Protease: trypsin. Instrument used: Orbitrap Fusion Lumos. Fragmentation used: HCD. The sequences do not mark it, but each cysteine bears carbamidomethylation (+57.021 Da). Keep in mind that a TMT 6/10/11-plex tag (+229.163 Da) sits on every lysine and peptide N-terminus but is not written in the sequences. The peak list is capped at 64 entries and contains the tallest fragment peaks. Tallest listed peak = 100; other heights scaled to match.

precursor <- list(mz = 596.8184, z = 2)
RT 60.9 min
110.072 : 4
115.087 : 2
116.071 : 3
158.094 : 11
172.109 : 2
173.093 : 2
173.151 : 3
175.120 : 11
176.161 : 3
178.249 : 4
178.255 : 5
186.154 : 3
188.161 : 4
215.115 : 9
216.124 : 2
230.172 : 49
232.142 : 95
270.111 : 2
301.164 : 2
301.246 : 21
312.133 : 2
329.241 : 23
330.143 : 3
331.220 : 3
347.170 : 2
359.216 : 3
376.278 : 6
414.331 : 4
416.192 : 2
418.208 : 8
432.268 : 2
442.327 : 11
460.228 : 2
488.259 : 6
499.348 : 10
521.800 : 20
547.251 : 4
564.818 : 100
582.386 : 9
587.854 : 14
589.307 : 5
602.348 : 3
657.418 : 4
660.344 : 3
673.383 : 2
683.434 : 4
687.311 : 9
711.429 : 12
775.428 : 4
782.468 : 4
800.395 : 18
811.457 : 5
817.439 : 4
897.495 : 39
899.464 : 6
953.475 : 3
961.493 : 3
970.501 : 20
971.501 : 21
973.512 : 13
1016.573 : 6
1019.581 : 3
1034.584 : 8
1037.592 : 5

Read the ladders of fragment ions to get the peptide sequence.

Charge 2+ and m/z 596.8184 put the neutral mass of the precursor at 1191.622 Da.

Take water plus a proton (19.018) as the start and read the y series from the C-terminus:
y1 175.120: +156.102 = R
y2 232.142: +57.022 = G
y3 347.170: +115.028 = D
y4 418.208: +71.038 = A
y5 547.251: +129.043 = E
Going from the last y ion to the whole peptide (MH+): 645.38 = an unresolved gap

b series, read from the N-terminus, starting from a proton (1.007):
b1 329.241: +328.234 = V with the terminal +229.16
b2 442.327: +113.086 = L/I
b3 499.348: +57.021 = G
b5 775.428: +276.080 = possibly E + M(+15.99) (order not shown)
b(n) 961.493: +186.065 = possibly W, or A + D, or E + G (order not shown)
How far from the last b ion to MH+ minus water? 213.13 = possibly G + R, or N + V (order not shown)

Across the two ladders, b 499.348 to the complement of y 547.251: 147.04 = M(+15.99)

The matching sequence is VLGM[+15.9949]EADGR, which has a calculated mass of 1191.612 Da. The masses do not tell L from I, so that choice is not read from the ladders.

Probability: 99%
Assigned peaks: 158.094 is y1-17, 175.120 is y1, 215.115 is y2-17, 230.172 is cleaved tag, 232.142 is y2, 301.246 is a1, 329.241 is b1, 330.143 is y3-17, 347.170 is y3, 414.331 is a2, 418.208 is y4, 442.327 is b2, 499.348 is b3, 547.251 is y5, 564.818 is precursor-64^2, 582.386 is b4-64, 687.311 is y7-64, 711.429 is b5-64, 775.428 is b5, 782.468 is b6-64, 800.395 is y8-64, 897.495 is b7-64, 961.493 is b7